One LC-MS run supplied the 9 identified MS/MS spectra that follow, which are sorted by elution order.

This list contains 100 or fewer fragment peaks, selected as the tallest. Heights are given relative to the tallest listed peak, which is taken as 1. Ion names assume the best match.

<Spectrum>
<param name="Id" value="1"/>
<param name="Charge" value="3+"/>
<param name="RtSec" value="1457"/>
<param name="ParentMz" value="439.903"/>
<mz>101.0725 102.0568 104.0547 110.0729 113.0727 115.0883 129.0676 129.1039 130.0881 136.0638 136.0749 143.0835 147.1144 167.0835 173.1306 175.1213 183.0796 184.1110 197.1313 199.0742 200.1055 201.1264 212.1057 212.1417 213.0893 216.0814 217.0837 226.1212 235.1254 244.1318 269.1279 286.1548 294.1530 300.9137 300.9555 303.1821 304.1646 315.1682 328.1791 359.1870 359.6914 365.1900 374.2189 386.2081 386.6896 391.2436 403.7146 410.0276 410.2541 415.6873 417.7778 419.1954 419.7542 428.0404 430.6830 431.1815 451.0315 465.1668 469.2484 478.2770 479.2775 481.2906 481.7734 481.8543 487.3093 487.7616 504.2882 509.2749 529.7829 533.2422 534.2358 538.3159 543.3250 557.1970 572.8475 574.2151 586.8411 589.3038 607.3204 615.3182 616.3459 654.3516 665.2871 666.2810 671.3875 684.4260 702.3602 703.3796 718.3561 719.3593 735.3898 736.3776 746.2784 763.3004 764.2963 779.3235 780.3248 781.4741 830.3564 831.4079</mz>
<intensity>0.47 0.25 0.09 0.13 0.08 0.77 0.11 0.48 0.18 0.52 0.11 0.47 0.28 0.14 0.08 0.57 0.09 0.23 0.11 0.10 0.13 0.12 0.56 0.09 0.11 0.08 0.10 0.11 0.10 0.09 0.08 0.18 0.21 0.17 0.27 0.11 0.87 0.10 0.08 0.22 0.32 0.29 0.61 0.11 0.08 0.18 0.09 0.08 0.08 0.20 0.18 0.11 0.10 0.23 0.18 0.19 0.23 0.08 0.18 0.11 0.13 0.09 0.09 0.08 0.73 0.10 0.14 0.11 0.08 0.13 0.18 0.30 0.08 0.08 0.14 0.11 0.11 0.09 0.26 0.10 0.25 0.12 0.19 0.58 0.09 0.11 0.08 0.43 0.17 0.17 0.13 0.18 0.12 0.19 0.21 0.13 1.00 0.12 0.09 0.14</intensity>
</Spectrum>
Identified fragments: 175.1213 y(1) +R, 303.1821 y(2) +Q, 374.2189 y(3) +A, 487.3093 y(4) +L, 616.3459 y(5) +E, 703.3796 y(6) +S, 244.1318 b(2) +KD, 315.1682 b(3) +A, 386.2081 b(4) +A, 615.3182 b(6) +TQ, 702.3602 b(7) +S, 286.1548 y(2)-NH3, 226.1212 b(2)-H2O, 469.2484 b(5)-H2O, 235.1254 b(5)-H2O++, 101.0725 imm. Q, 102.0568 imm. E
Interpretation: KDAATQSELAQR (highly likely)

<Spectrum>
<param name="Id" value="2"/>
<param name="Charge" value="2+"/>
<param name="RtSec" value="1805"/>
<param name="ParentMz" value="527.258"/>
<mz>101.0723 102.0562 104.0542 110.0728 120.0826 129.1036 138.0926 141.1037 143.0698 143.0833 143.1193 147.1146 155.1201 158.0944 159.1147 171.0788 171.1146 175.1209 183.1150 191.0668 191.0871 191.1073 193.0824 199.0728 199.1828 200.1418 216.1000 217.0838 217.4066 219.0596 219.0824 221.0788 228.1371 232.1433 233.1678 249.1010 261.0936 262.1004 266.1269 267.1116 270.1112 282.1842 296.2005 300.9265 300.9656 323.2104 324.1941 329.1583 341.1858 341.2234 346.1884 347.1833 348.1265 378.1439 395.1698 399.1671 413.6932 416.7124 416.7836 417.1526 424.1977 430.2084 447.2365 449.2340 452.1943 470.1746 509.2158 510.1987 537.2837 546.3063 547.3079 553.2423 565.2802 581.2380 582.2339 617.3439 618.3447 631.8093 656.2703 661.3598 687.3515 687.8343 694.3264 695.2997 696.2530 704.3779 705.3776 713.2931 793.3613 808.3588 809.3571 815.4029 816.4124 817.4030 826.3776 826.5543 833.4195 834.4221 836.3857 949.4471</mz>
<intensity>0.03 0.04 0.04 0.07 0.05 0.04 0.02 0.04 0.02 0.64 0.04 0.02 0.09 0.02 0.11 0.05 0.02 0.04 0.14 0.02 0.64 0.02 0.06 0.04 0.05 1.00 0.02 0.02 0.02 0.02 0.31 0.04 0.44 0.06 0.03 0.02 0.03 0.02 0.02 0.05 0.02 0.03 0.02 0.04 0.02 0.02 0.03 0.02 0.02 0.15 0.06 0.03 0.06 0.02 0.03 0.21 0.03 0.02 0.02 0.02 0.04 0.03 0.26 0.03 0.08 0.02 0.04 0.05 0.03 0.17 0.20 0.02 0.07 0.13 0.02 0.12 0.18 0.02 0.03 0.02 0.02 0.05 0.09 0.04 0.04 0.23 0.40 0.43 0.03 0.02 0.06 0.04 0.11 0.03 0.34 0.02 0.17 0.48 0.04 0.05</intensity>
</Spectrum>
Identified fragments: 399.1671 y(3) +HEN, 656.2703 y(5) +EQ, 713.2931 y(6) +G, 826.3776 y(7) +I, 413.6932 y(7)++, 228.1371 b(2) +NL, 341.2234 b(3) +I, 509.2158 y(4)-H2O, 510.1987 y(4)-NH3, 809.3571 y(7)-NH3, 323.2104 b(3)-H2O, 324.1941 b(3)-NH3, 200.1418 a(2), 395.1698 internal EQH, 452.1943 internal GEQH, 101.0723 imm. Q, 102.0562 imm. E, 110.0728 imm. H
Interpretation: NLIGEQHEN (almost certain)
Probable co-eluting peptide: SMESAVTNGR (2+, m/z 526.25): 175.1209 y(1), 219.0824 b(2), 232.1433 y(2), 346.1884 y(3), 348.1265 b(3), 447.2365 y(4), 546.3063 y(5), 617.3439 y(6), 704.3779 y(7), 833.4195 y(8)

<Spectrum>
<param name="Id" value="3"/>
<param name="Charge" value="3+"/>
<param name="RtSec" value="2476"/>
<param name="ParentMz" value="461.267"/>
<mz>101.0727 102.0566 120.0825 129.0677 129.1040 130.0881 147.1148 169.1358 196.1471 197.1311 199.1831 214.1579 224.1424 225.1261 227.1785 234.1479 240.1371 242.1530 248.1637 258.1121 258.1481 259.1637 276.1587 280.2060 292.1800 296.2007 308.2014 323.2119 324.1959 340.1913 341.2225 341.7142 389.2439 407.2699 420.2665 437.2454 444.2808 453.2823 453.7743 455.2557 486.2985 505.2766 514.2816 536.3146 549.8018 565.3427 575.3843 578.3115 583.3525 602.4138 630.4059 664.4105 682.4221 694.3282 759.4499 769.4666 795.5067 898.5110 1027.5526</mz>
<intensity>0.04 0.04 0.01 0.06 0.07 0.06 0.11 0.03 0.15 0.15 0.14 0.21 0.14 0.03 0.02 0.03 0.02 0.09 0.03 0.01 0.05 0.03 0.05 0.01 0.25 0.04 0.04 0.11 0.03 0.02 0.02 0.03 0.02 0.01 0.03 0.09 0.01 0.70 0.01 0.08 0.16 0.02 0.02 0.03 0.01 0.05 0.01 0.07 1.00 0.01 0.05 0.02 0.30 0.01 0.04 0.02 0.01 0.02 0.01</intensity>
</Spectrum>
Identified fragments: 147.1148 y(1) +K, 248.1637 y(2) +T, 575.3843 y(5) +ITL, 769.4666 y(7) +GH, 898.5110 y(8) +E, 1027.5526 y(9) +E, 514.2816 y(9)++, 549.8018 y(10)++ +A, 578.3115 y(11)++ +G, 227.1785 b(2) +LI, 129.1040 y(1)-H2O, 130.0881 y(1)-NH3, 505.2766 y(9)-H2O++, 199.1831 a(2), 102.0566 imm. E
Interpretation: LIGAEEGHITLTK (highly likely)

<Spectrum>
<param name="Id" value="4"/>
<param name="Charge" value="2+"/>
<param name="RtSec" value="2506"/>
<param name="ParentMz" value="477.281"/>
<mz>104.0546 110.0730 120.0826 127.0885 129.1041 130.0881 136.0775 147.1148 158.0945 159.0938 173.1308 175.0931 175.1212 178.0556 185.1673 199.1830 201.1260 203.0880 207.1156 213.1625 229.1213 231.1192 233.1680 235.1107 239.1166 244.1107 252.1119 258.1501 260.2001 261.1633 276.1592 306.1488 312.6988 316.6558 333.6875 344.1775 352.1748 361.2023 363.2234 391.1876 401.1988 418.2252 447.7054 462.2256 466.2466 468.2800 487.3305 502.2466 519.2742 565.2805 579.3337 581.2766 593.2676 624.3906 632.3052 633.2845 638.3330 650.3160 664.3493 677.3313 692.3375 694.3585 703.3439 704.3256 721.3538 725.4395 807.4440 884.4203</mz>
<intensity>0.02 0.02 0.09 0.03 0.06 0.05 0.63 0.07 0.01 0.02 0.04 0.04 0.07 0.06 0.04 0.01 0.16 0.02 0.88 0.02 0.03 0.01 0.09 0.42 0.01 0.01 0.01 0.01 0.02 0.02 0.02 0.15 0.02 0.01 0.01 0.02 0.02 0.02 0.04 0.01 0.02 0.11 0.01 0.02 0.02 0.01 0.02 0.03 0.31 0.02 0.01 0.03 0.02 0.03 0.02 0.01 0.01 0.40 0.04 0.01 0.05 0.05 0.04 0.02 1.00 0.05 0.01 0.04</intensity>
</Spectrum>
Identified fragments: 147.1148 y(1) +K, 260.2001 y(2) +L, 487.3305 y(4) +NL, 624.3906 y(5) +H, 312.6988 y(5)++, 725.4395 y(6) +T, 363.2234 y(6)++, 229.1213 b(2) +DL, 581.2766 b(5) +THN, 694.3585 b(6) +L, 807.4440 b(7) +L, 129.1041 y(1)-H2O, 130.0881 y(1)-NH3, 677.3313 b(6)-NH3, 201.1260 a(2), 468.2800 parent-H2O++, 110.0730 imm. H
Interpretation: DLTHNLLK (highly likely)
Probable co-eluting peptide: AYAMTGWR (2+, m/z 478.23): 175.1212 y(1), 235.1107 b(2), 306.1488 b(3), 361.2023 y(2), 418.2252 y(3), 519.2742 y(4), 650.3160 y(5), 721.3538 y(6), 884.4203 y(7)

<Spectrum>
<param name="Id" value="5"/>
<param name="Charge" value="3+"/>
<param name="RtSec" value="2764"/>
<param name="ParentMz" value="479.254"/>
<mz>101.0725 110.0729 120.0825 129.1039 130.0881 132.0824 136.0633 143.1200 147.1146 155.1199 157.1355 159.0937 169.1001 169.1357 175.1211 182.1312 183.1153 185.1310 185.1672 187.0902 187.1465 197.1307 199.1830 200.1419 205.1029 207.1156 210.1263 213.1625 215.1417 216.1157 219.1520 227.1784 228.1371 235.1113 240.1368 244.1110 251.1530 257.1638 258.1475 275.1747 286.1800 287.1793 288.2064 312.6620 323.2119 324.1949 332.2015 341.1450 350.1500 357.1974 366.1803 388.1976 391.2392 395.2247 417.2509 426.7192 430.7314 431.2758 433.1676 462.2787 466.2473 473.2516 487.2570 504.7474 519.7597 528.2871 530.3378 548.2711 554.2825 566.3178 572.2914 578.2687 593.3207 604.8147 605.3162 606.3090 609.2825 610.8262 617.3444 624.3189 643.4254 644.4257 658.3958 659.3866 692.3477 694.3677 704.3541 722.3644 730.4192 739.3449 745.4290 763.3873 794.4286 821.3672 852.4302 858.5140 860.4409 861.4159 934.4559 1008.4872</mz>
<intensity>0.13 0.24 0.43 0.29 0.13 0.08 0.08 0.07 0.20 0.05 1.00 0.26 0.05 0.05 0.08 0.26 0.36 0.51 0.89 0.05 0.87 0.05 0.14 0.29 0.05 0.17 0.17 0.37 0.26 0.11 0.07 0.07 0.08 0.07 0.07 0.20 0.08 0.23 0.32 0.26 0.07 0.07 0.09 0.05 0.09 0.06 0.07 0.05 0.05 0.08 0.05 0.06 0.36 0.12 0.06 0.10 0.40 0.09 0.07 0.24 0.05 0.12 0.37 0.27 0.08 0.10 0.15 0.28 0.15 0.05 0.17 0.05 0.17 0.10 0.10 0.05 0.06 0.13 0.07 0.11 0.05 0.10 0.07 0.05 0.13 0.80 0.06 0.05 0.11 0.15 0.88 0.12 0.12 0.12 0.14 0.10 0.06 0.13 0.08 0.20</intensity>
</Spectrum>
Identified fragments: 147.1146 y(1) +K, 275.1747 y(2) +Q, 487.2570 y(4) +PD, 624.3189 y(5) +H, 312.6620 y(5)++, 739.3449 y(6) +D, 852.4302 y(7) +L, 426.7192 y(7)++, 519.7597 y(8)++ +W, 548.2711 y(9)++ +G, 604.8147 y(10)++ +L, 228.1371 b(2) +QV, 129.1039 y(1)-H2O, 130.0881 y(1)-NH3, 257.1638 y(2)-H2O, 258.1475 y(2)-NH3, 187.0902 y(3)-NH3++, 606.3090 y(5)-H2O, 210.1263 b(2)-H2O, 323.2119 b(3)-H2O, 324.1949 b(3)-NH3, 566.3178 b(5)-H2O, 794.4286 b(7)-H2O, 466.2473 b(8)-H2O++, 572.2914 b(10)-H2O++, 101.0725 a(1), 200.1419 a(2), 473.2516 parent-H2O+++, 350.1500 internal DHP, 357.1974 internal LGW, 366.1803 internal LDH, 110.0729 imm. H, 159.0937 imm. W, 605.3162 y(10)++ M+1
Interpretation: QVLGWLDHPDQK (almost certain)
Probable co-eluting peptide: VLSQLELR (2+, m/z 479.30): 175.1211 y(1), 213.1625 b(2), 288.2064 y(2), 417.2509 y(3), 530.3378 y(4), 658.3958 y(5), 745.4290 y(6), 858.5140 y(7)

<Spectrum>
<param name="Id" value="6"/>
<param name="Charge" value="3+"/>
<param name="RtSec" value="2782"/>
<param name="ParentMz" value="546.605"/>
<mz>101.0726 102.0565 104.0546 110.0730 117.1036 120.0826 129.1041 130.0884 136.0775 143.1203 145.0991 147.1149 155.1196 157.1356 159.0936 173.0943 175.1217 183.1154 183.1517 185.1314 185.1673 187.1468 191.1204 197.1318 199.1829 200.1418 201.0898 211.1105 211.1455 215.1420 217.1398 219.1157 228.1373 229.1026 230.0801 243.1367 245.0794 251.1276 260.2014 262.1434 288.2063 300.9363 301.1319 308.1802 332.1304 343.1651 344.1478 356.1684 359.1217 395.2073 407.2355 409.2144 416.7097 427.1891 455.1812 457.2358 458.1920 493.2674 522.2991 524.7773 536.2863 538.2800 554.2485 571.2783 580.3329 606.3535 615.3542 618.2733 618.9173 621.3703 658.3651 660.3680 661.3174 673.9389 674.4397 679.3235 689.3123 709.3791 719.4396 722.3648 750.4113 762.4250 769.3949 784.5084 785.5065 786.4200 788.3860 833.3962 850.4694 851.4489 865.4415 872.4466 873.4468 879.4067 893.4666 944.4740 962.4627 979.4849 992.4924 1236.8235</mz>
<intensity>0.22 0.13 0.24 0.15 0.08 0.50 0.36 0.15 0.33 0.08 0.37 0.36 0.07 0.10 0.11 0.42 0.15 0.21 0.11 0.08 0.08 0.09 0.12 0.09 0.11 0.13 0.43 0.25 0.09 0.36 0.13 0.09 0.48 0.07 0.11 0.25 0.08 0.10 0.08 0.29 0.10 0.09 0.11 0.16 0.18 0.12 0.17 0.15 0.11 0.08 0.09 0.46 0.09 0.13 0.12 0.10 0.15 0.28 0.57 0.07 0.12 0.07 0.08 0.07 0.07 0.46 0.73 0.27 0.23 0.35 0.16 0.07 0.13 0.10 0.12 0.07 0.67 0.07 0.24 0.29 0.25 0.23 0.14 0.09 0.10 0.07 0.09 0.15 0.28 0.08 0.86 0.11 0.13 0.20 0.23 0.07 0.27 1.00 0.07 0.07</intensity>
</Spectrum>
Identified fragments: 147.1149 y(1) +K, 260.2014 y(2) +L, 407.2355 y(3) +M[Oxidation], 536.2863 y(4) +E, 722.3648 y(5) +W, 301.1319 b(2) +HY, 618.2733 b(5) +GPY, 689.3123 b(6) +A, 788.3860 b(7) +V, 129.1041 y(1)-H2O, 130.0884 y(1)-NH3, 658.3651 y(5)-CH4SO, 786.4200 y(6)-CH4SO, 833.3962 y(6)-NH3, 416.7097 y(6)-H2O++, 661.3174 a(6), 101.0726 imm. Q, 102.0565 imm. E, 104.0546 imm. M, 110.0730 imm. H, 136.0775 imm. Y, 159.0936 imm. W
Interpretation: HYGPYAVQWEM[Oxidation]LK (almost certain)
Probable co-eluting peptide: INDEVLFDK (2+, m/z 546.79): 228.1373 b(2), 262.1434 y(2), 343.1651 b(3), 409.2144 y(3), 522.2991 y(4), 571.2783 b(5), 621.3703 y(5), 750.4113 y(6), 865.4415 y(7), 979.4849 y(8)

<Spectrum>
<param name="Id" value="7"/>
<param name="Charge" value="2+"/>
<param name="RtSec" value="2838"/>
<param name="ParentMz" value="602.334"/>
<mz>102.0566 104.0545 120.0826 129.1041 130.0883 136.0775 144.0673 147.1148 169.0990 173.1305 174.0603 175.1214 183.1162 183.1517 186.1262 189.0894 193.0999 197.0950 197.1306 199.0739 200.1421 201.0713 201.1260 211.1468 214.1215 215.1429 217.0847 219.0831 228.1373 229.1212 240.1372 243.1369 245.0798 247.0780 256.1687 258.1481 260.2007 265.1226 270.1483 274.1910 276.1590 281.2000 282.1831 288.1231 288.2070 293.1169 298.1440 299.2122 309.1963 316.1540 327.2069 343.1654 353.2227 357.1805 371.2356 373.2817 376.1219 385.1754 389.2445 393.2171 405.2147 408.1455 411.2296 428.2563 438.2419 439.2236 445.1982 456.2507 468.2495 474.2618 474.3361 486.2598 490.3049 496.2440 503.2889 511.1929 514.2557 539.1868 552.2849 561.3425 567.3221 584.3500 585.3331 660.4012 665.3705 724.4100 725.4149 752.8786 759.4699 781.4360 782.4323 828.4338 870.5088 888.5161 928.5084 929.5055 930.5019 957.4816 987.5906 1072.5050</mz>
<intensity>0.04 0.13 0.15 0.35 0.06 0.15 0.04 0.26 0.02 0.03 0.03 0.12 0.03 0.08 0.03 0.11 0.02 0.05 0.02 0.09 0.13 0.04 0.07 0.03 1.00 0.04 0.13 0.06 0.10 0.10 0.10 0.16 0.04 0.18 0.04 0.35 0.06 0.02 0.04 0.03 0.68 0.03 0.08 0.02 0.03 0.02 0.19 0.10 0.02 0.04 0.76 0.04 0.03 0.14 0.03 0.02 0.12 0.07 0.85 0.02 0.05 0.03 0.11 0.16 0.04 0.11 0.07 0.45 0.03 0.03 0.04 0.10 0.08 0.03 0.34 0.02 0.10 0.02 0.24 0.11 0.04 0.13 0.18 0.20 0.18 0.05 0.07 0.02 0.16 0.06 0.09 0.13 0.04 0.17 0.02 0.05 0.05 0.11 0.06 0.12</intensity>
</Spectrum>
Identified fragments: 147.1148 y(1) +K, 260.2007 y(2) +L, 373.2817 y(3) +I, 474.3361 y(4) +T, 660.4012 y(6) +GE, 759.4699 y(7) +V, 888.5161 y(8) +E, 987.5906 y(9) +V, 217.0847 b(2) +DT, 316.1540 b(3) +V, 445.1982 b(4) +E, 129.1041 y(1)-H2O, 130.0883 y(1)-NH3, 371.2356 y(7)-H2O++, 870.5088 y(8)-H2O, 199.0739 b(2)-H2O, 298.1440 b(3)-H2O, 189.0894 a(2), 102.0566 imm. E
Interpretation: DTVEVGETILK (highly likely)
Probable co-eluting peptide: MDEYIFTER (2+, m/z 602.28): 175.1214 y(1), 247.0780 b(2), 376.1219 b(3), 405.2147 y(3), 539.1868 b(4), 552.2849 y(4), 665.3705 y(5), 828.4338 y(6), 957.4816 y(7), 1072.5050 y(8)

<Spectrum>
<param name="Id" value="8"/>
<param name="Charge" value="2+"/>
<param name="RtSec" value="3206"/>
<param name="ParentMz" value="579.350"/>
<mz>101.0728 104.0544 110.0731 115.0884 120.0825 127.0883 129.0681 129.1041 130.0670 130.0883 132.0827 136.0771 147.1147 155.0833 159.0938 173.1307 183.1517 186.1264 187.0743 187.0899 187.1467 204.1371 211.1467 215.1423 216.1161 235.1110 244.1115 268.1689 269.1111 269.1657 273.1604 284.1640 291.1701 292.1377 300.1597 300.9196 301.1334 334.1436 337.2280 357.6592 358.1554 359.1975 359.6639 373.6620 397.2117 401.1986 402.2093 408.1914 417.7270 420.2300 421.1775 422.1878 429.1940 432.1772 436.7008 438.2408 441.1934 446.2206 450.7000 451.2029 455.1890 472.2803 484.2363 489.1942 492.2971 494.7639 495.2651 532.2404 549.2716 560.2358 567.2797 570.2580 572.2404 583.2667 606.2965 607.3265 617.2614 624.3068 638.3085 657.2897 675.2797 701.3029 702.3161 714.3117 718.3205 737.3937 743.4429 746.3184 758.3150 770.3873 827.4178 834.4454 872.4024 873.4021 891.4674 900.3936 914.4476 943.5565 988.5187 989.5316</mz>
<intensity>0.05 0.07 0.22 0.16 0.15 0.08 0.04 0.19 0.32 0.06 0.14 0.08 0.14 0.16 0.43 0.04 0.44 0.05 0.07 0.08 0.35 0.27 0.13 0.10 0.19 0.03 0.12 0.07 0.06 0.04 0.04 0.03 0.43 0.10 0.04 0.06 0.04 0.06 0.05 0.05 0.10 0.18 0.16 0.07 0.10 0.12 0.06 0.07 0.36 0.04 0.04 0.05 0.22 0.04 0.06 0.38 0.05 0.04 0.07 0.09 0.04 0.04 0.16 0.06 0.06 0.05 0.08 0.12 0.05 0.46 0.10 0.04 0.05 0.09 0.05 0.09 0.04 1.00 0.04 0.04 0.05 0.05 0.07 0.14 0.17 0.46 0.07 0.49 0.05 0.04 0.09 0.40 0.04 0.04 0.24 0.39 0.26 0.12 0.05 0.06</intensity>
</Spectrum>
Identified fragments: 147.1147 y(1) +K, 359.1975 y(3) +PD, 743.4429 y(7), 943.5565 y(9) +SL, 215.1423 b(2) +TL, 472.2803 b(5) +SLG, 129.1041 y(1)-H2O, 130.0883 y(1)-NH3, 284.1640 b(3)-H2O, 187.1467 a(2)
Interpretation: TLSLGLTIPDK (highly likely)
Probable co-eluting peptide: AGYHMWPGPLGEFSGK (3+, m/z 578.61): 129.0681 b(2), 204.1371 y(2), 291.1701 y(3), 429.1940 b(4), 438.2408 y(4), 560.2358 b(5), 624.3068 y(6), 737.3937 y(7), 746.3184 b(6), 834.4454 y(8), 891.4674 y(9), 900.3936 b(8), 988.5187 y(10)

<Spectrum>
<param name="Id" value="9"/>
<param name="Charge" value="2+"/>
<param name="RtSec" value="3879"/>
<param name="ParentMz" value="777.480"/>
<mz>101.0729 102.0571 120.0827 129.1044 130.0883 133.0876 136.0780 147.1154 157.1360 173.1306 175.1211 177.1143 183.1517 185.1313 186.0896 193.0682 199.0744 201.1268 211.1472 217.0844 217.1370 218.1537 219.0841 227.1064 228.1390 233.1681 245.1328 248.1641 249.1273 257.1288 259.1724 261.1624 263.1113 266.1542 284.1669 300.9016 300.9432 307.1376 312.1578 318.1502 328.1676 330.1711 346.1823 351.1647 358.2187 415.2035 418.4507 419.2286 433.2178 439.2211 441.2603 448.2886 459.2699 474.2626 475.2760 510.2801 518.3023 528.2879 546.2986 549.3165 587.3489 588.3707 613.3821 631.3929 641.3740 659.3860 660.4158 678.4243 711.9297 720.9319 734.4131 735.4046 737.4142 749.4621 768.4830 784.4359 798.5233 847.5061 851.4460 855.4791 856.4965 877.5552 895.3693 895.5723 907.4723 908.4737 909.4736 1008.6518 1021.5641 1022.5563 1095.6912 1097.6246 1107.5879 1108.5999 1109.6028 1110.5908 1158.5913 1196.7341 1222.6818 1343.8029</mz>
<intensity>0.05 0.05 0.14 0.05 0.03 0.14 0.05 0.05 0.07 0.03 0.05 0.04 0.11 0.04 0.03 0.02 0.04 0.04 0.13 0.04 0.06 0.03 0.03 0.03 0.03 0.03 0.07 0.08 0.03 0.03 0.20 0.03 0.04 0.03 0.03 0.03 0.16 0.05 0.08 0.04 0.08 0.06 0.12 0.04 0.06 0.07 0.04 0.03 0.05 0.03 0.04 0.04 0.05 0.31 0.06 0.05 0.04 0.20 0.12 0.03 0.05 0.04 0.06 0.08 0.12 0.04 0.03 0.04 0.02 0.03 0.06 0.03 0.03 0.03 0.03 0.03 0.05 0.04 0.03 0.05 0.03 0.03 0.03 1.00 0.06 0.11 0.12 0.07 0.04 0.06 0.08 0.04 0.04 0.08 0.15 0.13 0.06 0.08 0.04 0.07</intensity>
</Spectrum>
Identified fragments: 147.1154 y(1) +K, 218.1537 y(2) +A, 588.3707 y(6), 798.5233 y(8) +PI, 895.5723 y(9) +P, 448.2886 y(9)++, 1008.6518 y(10) +I, 1095.6912 y(11) +S, 1196.7341 y(12) +T, 1343.8029 y(13) +F, 720.9319 y(14)++ +P, 211.1472 b(2) +LP, 358.2187 b(3) +F, 459.2699 b(4) +T, 546.2986 b(5) +S, 659.3860 b(6) +I, 129.1044 y(1)-H2O, 130.0883 y(1)-NH3, 201.1268 y(2)-NH3, 877.5552 y(9)-H2O, 711.9297 y(14)-H2O++, 441.2603 b(4)-H2O, 528.2879 b(5)-H2O, 641.3740 b(6)-H2O, 183.1517 a(2), 518.3023 a(5), 631.3929 a(6), 768.4830 parent-H2O++, 328.1676 internal PFT-H2O, 346.1823 internal PFT, 120.0827 imm. F
Interpretation: LPFTSIPPILGSIAK (almost certain)

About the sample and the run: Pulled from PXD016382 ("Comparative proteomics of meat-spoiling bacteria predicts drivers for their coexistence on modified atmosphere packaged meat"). Sample conditions: material: bacterial cells; medium: meat simulation medium; time: exponential growth phase. Proteolysis: trypsin. Instrument: Q Exactive HF-X; fragmentation: HCD.